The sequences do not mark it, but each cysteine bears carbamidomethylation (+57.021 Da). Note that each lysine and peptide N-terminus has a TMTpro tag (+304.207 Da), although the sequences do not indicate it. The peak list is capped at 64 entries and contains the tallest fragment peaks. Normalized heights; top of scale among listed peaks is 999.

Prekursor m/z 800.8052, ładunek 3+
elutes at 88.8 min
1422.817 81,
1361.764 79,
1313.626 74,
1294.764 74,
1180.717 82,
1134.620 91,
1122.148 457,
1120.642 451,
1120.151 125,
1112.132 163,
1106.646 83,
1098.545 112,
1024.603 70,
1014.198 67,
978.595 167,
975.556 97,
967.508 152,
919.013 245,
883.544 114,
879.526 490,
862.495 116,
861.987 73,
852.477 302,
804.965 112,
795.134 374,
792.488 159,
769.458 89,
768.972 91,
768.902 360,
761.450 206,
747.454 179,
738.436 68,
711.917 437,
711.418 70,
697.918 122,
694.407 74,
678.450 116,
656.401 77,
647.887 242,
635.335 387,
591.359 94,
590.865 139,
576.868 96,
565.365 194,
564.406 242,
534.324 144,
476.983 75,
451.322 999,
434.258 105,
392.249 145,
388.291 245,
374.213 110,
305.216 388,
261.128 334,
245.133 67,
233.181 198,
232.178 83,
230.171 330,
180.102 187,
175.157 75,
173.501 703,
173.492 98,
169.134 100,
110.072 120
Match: SQDKLNQVSNNIK
Est. probability: 0.99
Mods: only the fixed ones | Monoisotopic mass: 2399.3954 Da | Precursor error: -0.7 ppm | Matched intensity: 47% | Protein match: Very-long-chain 3-oxoacyl-CoA reductase (Hsd17b12, O70503) | Position in protein: 83-95 | Species: Mus musculus | Order not shown by the fragments: Q2-D3
Peak labels: 451.322 = y1 +K, 564.406 = y2 +I, 678.450 = y3 +N, 792.488 = y4 +N, 879.526 = y5 +S, 978.595 = y6 +V, 1106.646 = y7 +Q, 883.544 = y10++ +KLN, 392.249 = b1 +S, 635.335 = b3 +QD, 534.324 = b4++ +K, 1180.717 = b5 +L, 590.865 = b5++, 1294.764 = b6 +N, 647.887 = b6++, 1422.817 = b7 +Q, 711.917 = b7++, 761.450 = b8++ +V, 804.965 = b9++ +S, 861.987 = b10++ +N, 919.013 = b11++ +N, 975.556 = b12++ +I, 862.495 = y5-NH3, 795.134 = p-NH3+++, 305.216 = intact tag

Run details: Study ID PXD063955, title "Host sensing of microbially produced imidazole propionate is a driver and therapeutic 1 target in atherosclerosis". In terms of species, the sample is from Mus musculus. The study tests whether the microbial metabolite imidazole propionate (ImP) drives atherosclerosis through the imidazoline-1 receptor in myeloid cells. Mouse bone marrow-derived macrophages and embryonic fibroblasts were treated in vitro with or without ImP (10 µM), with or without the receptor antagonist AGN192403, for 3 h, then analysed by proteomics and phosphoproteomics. Peptides were generated by digestion with trypsin. For these measurements the instrument was Orbitrap Fusion and fragmentation was done by HCD.